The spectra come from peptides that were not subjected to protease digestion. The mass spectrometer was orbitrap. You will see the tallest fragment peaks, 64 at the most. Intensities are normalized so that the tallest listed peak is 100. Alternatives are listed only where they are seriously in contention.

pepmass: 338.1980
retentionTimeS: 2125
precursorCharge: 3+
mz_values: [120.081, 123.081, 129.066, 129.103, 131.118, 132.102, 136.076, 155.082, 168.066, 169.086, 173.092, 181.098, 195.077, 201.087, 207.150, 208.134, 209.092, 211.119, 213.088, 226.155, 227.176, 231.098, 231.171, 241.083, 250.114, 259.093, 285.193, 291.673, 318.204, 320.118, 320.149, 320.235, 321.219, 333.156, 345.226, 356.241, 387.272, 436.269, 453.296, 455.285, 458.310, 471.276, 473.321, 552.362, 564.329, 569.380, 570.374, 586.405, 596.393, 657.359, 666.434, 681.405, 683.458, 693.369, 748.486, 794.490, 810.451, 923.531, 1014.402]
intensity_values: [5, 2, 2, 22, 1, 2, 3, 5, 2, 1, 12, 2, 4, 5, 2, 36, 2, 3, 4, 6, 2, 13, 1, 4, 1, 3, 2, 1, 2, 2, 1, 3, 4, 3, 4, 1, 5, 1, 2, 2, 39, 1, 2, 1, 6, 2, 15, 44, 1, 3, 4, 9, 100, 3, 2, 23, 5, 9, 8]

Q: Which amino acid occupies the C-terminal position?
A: Leucine or isoleucine, i.e. L/I.

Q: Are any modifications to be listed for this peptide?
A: No, none to report.

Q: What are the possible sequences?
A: AEEPKARVL
Reliability: 99%

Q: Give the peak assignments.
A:
ion	m/z
y1	132.10
y2	231.17
y3	387.27
y4	458.31
y5	586.41
y6	683.46
y8++	471.28
b2	201.09
y5-NH3	569.38
y5-NH3++	285.19
y6-NH3	666.43
y7-H2O	794.49
y8-H2O	923.53
a2	173.09
internal PK	226.16
internal EE-CO	231.10
internal EE-H2O	241.08
internal EE	259.09
internal KAR	356.24
internal PKAR	453.30
internal PKARV	552.36

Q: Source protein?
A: M-phase inducer phosphatase 2 (CDC25B, P30305), residues 363 to 371.